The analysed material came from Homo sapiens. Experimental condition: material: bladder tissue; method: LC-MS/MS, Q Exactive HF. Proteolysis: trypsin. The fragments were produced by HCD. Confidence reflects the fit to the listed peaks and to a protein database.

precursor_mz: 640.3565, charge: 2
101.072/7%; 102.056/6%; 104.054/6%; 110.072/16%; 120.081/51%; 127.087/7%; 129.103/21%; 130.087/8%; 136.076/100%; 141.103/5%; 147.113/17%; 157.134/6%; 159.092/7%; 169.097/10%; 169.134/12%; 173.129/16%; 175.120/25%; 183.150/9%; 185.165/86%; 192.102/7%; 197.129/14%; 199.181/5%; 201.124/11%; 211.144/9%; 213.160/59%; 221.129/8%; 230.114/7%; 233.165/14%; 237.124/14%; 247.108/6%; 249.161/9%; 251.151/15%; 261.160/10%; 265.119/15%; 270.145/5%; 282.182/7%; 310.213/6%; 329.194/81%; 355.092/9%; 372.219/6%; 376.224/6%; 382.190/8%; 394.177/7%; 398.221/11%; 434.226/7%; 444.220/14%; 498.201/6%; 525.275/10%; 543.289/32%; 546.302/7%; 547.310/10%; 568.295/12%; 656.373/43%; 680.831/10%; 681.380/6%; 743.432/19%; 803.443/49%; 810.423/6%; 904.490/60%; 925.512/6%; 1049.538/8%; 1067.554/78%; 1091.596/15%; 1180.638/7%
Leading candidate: VLYTFLVDGPR
Conf.: high, 99%
Calculated monoisotopic mass: 1278.6972 Da | Intensity explained: 66% | Taxon: Homo sapiens | Order taken from the database: G9-P10
Annotated peaks:
ion	m/z
imm Y	136.076
a2	185.165
y3	329.194
y9	1067.554
y8	904.490
b2	213.160
imm F	120.081
y7	803.443
y6	656.373
y5	543.289
y1	175.120
int(YT)	265.119
y4	444.220
int(YT-CO)	237.124
int(FL-CO)	233.165
y5-H2O	525.275
int(FL)	261.160
y9-H2O	1049.538
y10	1180.638
b3	376.224
int(YT-H2O)	247.108